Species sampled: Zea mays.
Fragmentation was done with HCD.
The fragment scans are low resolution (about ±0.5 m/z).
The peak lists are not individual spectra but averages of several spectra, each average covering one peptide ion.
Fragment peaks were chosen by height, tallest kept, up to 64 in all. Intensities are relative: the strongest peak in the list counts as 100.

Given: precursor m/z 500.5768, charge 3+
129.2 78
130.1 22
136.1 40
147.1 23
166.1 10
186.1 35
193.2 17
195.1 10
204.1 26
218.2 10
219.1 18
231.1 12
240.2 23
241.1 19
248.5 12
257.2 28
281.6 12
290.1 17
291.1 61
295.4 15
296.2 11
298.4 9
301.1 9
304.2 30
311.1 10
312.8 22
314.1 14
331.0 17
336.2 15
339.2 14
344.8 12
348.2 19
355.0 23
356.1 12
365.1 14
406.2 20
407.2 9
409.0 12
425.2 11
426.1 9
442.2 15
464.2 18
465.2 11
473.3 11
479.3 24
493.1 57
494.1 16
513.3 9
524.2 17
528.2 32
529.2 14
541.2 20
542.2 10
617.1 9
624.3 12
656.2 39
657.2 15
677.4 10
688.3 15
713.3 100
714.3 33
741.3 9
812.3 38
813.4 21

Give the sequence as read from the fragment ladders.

The precursor m/z of 500.5768 at charge 3+ translates to a neutral mass of 1498.709 Da.

The y series is read from the C-terminus and starts from water plus a proton (19.018):
y1 147.1: +128.1 = K/Q
y2 204.1: +57.0 = G
y3 291.1: +87.0 = S
y4 406.2: +115.1 = D
y5 493.1: +86.9 = S
y6 656.2: +163.1 = Y
y7 713.3: +57.1 = G
y8 812.3: +99.0 = V
Gap from the last y ion to MH+: 687.4 = a gap, not read here

b series | from N-terminus | start H+ (1.007):
b2 186.1: +185.1 = possibly A + N, or G + K/Q (order not shown)
b3 314.1: +128.0 = K/Q
b4 442.2: +128.1 = K/Q
b5 541.2: +99.0 = V
b6 688.3: +147.1 = a mass that would fit F, or M(+15.99)

From these steps alone: (185.1 Da)(K/Q)(K/Q)V(147.1 Da)VGYSDSG(K/Q).

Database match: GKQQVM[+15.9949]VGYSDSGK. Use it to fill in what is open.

185.1: GK, 185.116 by calculation
147.1: M[+15.9949], 147.035 by calculation
Peptide mass: 1498.709 Da (calculated).

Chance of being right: 99%
Labelled peaks: 136.1 = Y immonium, 147.1 = y1, 186.1 = b2, 204.1 = y2, 291.1 = y3, 314.1 = b3, 344.8 = b6^2+, 406.2 = y4, 425.2 = b4-NH3, 442.2 = b4, 493.1 = y5, 494.1 = y5 isotope, 513.3 = a5, 524.2 = b5-NH3, 541.2 = b5, 542.2 = b5 isotope, 656.2 = y6, 657.2 = y6 isotope, 677.4 = b13^2+, 688.3 = b6, 713.3 = y7, 714.3 = y7 isotope, 812.3 = y8, 813.4 = y8 isotope